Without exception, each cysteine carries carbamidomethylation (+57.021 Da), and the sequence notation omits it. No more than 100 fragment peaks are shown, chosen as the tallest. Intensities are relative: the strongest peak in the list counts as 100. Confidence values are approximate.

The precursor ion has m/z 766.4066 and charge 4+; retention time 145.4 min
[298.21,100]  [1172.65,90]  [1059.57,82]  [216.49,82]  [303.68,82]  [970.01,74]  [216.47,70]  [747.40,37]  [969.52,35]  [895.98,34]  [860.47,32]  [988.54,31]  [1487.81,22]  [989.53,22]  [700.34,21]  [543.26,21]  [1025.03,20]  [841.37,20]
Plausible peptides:
* AIIVADPGM[+15.9949]LQFGFVDTVLAQLSLRDEK: 90%
Chemical formula: C138H224N34O42S
Calculated monoisotopic mass: 3061.6158 Da
Precursor error: -6.0 ppm
Source protein: Aldehyde-alcohol dehydrogenase (adhE, A0AAX1K2M4)
Protein positions: 491-518
Peak labels:
298.21 b3
1172.65 y10
1059.57 y9
970.01 y17++ iso1
747.40 y6
969.52 y17++
895.98 y16++
860.47 y7
988.54 y8
1487.81 y13
543.26 int(PGM[+15.9949]LQ)
1025.03 y18-NH3++

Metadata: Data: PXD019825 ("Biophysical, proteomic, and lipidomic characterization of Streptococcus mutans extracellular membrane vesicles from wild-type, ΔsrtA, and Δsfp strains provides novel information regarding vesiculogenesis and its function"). Organism(s): Streptococcus mutans serotype C. The sample: material: cytoplasmic membrane; medium: Terleckyj defined medium; genotype: wild type. The peptides result from digestion with trypsin. Acquired on Q Exactive HF.